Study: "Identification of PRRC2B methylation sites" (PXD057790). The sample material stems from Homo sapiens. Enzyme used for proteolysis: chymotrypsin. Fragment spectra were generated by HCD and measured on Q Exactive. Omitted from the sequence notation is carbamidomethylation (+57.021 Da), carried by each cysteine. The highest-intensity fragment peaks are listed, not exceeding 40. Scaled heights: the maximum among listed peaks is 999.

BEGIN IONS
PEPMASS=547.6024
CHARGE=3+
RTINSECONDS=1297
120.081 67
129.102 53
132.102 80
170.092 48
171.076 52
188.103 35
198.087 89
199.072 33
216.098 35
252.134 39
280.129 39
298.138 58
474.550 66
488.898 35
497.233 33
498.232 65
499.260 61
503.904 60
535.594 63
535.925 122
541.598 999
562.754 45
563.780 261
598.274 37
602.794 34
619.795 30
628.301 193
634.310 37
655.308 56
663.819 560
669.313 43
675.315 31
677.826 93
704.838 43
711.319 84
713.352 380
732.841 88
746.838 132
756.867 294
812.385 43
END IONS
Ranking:
- QSVAEERAGRHCGAL (confident)
Molecular formula: C65H109N25O23S; Intensity explained: 75%; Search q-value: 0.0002; Protein match: Large ribosomal subunit protein eL15 (RPL15, P61313); Location: 99-113; Protein's organism: Homo sapiens
Matched peaks: y_1 132.102 | y_6 713.352 | y_9++ 499.260 | y_10++ 563.780 | y_11++ 628.301 | y_12++ 663.819 | y_14++ 756.867 | b_2 216.098 | y_12-NH3++ 655.308 | y_13-NH3++ 704.838 | b_2-H2O 198.087 | b_2-NH3 199.072 | b_3-NH3 298.138 | b_5-H2O 497.233 | b_11-NH3++ 602.794 | b_13-NH3++ 711.319 | b_14-NH3++ 746.838 | a_2 188.103 | prec-H2O+++ 541.598